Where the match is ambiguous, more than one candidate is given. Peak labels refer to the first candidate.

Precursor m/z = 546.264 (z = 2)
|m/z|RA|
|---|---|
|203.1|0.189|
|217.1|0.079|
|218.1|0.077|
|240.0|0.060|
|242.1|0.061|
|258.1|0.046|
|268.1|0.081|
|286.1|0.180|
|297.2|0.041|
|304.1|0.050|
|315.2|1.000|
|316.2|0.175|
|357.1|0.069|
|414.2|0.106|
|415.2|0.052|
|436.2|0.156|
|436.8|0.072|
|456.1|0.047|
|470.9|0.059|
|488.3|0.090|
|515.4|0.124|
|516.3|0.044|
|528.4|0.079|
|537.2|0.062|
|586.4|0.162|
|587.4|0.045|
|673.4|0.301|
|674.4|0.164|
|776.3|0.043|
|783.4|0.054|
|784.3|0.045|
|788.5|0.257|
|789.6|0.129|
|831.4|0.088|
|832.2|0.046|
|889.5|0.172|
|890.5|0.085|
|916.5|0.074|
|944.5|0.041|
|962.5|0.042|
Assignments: 218.1 y2; 315.2 y3; 414.2 y4; 515.4 y5; 258.1 y5(2+); 586.4 y6; 673.4 y7; 788.5 y8; 889.5 y9; 203.1 b2; 304.1 b3; 297.2 y3-H2O; 436.2 y9-H2O(2+); 286.1 b3-H2O; 537.2 precursor-H2O(2+); 516.3 y5 13C; 587.4 y6 13C; 674.4 y7 13C; 789.6 y8 13C; 890.5 y9 13C
Peptide candidates: {"DSTDSATVPAK": "99%"}
Modified residues: none
Molecular formula: C44H74N12O20
Neutral mass: 1090.513 Da
Residues whose order the peaks leave open: D1-S2, A10-K11

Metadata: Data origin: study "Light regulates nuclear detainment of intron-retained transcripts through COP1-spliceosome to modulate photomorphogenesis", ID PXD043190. organism=Arabidopsis thaliana. Sample details: genotype: DCS6 overexpression (YFP tag); treatment: immunoprecipitation bait DCS6 (YFP tag). The peptides come from proteins digested with trypsin. How were the spectra acquired? On Orbitrap Fusion, using HCD. Fragment m/z values are accurate only to about 0.5.